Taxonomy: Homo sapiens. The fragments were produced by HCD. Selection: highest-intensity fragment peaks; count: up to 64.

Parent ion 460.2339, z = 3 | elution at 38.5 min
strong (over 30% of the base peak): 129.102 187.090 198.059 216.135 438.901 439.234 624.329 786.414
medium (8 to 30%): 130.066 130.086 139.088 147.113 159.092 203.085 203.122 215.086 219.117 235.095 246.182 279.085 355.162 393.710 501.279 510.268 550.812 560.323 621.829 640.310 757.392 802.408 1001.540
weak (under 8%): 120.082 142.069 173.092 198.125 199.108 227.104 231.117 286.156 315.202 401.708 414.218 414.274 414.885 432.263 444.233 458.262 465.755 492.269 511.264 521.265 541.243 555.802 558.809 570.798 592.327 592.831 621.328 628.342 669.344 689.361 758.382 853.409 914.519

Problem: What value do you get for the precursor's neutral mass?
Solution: 1377.680 Da, obtained as 3 × (m/z − 1.00728).

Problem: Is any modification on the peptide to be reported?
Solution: Yes, this peptide has oxidation on M2.

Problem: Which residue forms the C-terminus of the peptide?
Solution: Lysine, symbol K.

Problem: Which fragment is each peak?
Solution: 129.10: y1-H2O, 130.09: y1-NH3, 147.11: y1, 159.09: W immonium, 215.09: b2-CH4SO, 246.18: y2, 279.09: b2, 315.20: internal-VSK, 355.16: internal-PEQ, 393.71: y6²⁺, 414.22: internal-QWV, 432.26: y3, 438.90: p-CH4SO³⁺, 439.23: p-CH4SO³⁺ M+1, 492.27: y8-H2O²⁺, 501.28: y8²⁺, 541.24: internal-PEQW, 550.81: y9²⁺, 560.32: y4, 592.33: y10-CH4SO²⁺, 624.33: y10²⁺, 640.31: internal-PEQWV, 689.36: y5, 786.41: y6, 914.52: y7, 1001.54: y8

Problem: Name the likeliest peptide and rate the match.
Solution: MM[+15.9949]VSKPEQWVK (confidence 90%) / M[+15.9949]MVSKPEQWVK (confidence 10%)

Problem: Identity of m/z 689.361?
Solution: m/z 689.361: y5, the last 5 residues (EQWVK), charge 1+.